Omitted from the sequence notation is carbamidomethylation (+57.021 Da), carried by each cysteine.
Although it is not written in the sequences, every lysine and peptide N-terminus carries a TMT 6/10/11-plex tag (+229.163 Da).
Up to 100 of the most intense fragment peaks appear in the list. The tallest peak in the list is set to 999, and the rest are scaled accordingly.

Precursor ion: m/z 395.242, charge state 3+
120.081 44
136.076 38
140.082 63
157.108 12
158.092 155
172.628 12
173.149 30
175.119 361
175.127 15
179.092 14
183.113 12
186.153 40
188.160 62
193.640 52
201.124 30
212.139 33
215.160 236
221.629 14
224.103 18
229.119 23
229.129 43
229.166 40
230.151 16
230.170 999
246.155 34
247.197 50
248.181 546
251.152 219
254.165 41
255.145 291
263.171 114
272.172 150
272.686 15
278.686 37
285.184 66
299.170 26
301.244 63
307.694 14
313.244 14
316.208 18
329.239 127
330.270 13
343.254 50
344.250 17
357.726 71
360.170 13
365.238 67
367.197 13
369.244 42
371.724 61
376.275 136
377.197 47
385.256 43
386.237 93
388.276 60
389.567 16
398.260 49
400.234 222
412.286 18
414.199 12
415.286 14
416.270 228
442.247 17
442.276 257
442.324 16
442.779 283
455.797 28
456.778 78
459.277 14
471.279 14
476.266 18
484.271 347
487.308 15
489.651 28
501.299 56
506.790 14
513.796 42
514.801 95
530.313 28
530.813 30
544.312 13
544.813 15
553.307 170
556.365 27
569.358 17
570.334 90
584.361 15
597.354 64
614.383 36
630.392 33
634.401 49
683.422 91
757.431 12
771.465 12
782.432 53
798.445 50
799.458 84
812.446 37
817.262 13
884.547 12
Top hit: RDIQGLPR, 99%
Modifications: only the fixed ones
Chemical formula: C48[13C]4H91N16[15N]O14
Calculated monoisotopic mass: 1182.7036 Da
Bond coverage: 7 of 7
Protein: EH domain-containing protein 2 (EHD2, Q9NZN4)
Measured neutral mass: 1182.704 Da
Order taken from the database: none
Annotated peaks: 157.108: y1-H2O; 158.092: y1-NH3; 175.119: y1; 193.640: b1²⁺; 230.170: cleaved tag; 251.152: b2²⁺; 255.145: y2-NH3; 272.172: y2; 299.170: int. IQG; 307.694: b3²⁺; 371.724: b4²⁺; 385.256: y3; 389.567: parent-NH3³⁺; 400.234: b5²⁺; 414.199: int. DIQG; 442.276: y4; 456.778: b6²⁺; 484.271: b2-NH3; 501.299: b2; 553.307: y5-NH3; 570.334: y5; 597.354: b3-NH3; 614.383: b3; 683.422: y6; 771.465: a5; 782.432: b5-NH3; 798.445: y7; 799.458: b5

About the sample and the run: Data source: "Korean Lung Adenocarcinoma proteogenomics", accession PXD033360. Taxonomy: Homo sapiens. Proteins were subjected to digestion with trypsin. Fragmentation was carried out by HCD, with Q Exactive as the instrument.